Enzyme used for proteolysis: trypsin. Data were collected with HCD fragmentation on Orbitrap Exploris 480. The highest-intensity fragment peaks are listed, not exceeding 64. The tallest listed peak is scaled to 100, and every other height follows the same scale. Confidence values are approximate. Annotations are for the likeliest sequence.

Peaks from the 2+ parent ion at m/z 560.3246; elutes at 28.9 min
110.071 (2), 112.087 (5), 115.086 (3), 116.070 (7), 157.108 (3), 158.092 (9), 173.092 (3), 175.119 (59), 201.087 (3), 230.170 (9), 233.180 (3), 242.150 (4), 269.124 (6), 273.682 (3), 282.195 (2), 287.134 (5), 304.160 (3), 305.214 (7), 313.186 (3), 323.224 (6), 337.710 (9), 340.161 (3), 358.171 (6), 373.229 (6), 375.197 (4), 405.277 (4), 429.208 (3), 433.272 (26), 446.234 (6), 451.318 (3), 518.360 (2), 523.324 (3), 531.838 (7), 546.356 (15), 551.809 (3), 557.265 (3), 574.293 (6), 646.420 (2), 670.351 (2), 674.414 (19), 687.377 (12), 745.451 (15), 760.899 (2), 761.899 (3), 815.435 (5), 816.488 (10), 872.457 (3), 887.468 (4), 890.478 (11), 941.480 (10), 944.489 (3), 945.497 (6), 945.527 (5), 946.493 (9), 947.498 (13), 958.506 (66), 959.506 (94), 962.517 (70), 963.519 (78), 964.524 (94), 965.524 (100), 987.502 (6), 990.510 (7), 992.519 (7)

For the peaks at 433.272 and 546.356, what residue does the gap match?
Here the gap is 113.084, a match for leucine or isoleucine (L/I) with its residue mass of 113.084.

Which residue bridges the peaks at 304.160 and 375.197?
A gap of 71.037 fits alanine (A), residue mass 71.037.

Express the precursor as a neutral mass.
1118.635 Da = 2 × (m/z − 1.00728).

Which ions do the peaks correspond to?
112.087: immonium R-NH3, 157.108: y1-H2O, 158.092: y1-NH3, 175.119: y1, 287.134: y2-NH3, 304.160: y2, 305.214: tag ion, 313.186: int. LQA, 358.171: y3-NH3, 375.197: y3, 405.277: a1, 429.208: y4-NH3, 433.272: b1, 446.234: y4, 518.360: a2, 546.356: b2, 551.809: parent-NH3++, 557.265: y5-NH3, 574.293: y5, 646.420: a3, 670.351: y6-NH3, 674.414: b3, 687.377: y6, 745.451: b4, 816.488: b5, 945.527: b6

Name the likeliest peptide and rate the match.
{"[+304.2071]-QLQAAER": "confident"}

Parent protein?
Laminin subunit alpha-4 (LAMA4, Q16363), residues 718 to 724.

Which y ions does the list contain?
y1, y2, y3, y4, y5 and y6.